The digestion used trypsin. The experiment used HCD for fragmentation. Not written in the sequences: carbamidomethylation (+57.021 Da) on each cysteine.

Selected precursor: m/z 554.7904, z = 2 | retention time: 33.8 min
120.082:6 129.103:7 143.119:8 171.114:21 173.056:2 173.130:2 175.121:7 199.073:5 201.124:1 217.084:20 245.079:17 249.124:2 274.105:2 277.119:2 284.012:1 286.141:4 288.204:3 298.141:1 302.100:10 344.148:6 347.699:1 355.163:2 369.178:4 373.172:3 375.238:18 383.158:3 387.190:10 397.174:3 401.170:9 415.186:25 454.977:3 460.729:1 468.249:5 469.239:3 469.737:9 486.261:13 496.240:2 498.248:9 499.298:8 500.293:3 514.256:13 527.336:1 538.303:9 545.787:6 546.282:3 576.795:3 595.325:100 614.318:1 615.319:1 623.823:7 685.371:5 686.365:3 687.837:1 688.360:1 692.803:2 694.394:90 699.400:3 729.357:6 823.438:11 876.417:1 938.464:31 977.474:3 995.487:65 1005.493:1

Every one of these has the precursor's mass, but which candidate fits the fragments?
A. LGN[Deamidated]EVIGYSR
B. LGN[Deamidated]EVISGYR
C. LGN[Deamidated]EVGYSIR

C, i.e. LGN[Deamidated]EVGYSIR.

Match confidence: almost certain, 99%
Annotation: 175.121 [y1] | 288.204 [y2] | 375.238 [y3] | 538.303 [y4] | 595.325 [y5] | 694.394 [y6] | 347.699 [y6++] | 823.438 [y7] | 938.464 [y8] | 469.737 [y8++] | 995.487 [y9] | 498.248 [y9++] | 171.114 [b2] | 286.141 [b3] | 415.186 [b4] | 514.256 [b5] | 460.729 [y8-H2O++] | 977.474 [y9-H2O] | 397.174 [b4-H2O] | 496.240 [b5-H2O] | 143.119 [a2] | 387.190 [a4] | 486.261 [a5] | 545.787 [precursor-H2O++] | 546.282 [precursor-NH3++] | 173.056 [GN[Deamidated] internal] | 173.130 [SI-CO internal] | 201.124 [SI internal] | 217.084 [N[Deamidated]E-CO internal] | 245.079 [N[Deamidated]E internal] | 302.100 [GN[Deamidated]E internal] | 344.148 [N[Deamidated]EV internal] | 401.170 [GN[Deamidated]EV internal]